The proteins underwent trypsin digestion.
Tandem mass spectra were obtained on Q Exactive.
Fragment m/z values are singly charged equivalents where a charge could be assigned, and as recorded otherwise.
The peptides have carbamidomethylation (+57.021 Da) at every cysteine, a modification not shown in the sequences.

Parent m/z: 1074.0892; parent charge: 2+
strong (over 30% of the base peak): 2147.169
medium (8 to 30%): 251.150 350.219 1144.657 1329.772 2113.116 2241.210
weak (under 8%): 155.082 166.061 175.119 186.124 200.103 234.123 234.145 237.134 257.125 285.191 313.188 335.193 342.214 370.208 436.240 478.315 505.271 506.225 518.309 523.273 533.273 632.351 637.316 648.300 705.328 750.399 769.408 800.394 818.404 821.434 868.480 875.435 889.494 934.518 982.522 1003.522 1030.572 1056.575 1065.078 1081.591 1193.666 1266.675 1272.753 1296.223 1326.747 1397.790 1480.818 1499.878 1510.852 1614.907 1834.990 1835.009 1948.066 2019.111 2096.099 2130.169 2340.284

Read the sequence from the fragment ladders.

Precursor m/z 1074.0892 at 2+ works out to 2146.164 Da neutral mass.

Here is the y series, read from the C-terminus and starting from water plus a proton (19.018):
y2 234.145: +215.127 = a gap that fits K + S (order open)
y3 335.193: +101.048 = T
y4 436.240: +101.047 = T
y5 523.273: +87.033 = S
y6 637.316: +114.043 = N
y7 750.399: +113.083 = L/I
y8 821.434: +71.035 = A
y9 934.518: +113.084 = L/I
y11 1144.657: +210.139 = a gap that fits L/I + P (order open)
y12 1272.753: +128.096 = K
y13 1329.772: +57.019 = G
y15 1499.878: +170.106 = a gap that fits A + V, or G + L/I (order open)
y16 1614.907: +115.029 = D
y18 1834.990: +220.083 = a gap that fits G + Y (order open)
y19 1948.066: +113.076 = L/I
y20 2019.111: +71.045 = A
Subtracting the last y ion from MH+: 128.06 = a gap that fits Q, or A + G (order open)

Beginning at a proton (1.007), read the b ions from the N-terminus:
b(n) 200.103: +199.096 = a gap that fits A + Q (order open)
b(n) 313.188: +113.085 = L/I
b(n) 370.208: +57.020 = G
b(n) 533.273: +163.065 = Y
b(n) 648.300: +115.027 = D
b(n) 818.404: +170.104 = a gap that fits A + V, or G + L/I (order open)
b(n) 1003.522: +185.118 = a gap that fits G + K (order open)
b(n) 1326.747: +323.225 = a stretch of undetermined residues
b(n) 1397.790: +71.043 = A

These steps get as far as [128.06]ALGYD[170.104]GK[210.139]LALNSTT[215.127], leaving the gaps open. Read L as L or I.

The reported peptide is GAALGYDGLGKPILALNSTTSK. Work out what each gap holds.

Gap 128.06 -> GA (128.059)
Gap 170.104 -> GL (170.106)
Gap 210.139 -> PI (210.137)
Gap 215.127 -> SK (215.127)
Total: 2146.163 Da calculated, 2146.164 Da from the precursor.

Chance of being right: 0.99
Peak annotations: 200.10 b3, 234.15 y2, 285.19 a4, 313.19 b4, 335.19 y3, 342.21 a5, 370.21 b5, 436.24 y4, 523.27 y5, 533.27 b6, 637.32 y6, 648.30 b7, 750.40 y7, 800.39 b9-H2O, 818.40 b9, 821.43 y8, 889.49 y17^2, 934.52 y9, 1003.52 b11, 1030.57 y10-NH3, 1065.08 precursor-H2O^2, 1144.66 y11, 1272.75 y12, 1326.75 b14, 1329.77 y13, 1397.79 b15, 1499.88 y15, 1510.85 b16, 1614.91 y16, 1834.99 y18, 1948.07 y19, 2019.11 y20, 2147.17 precursor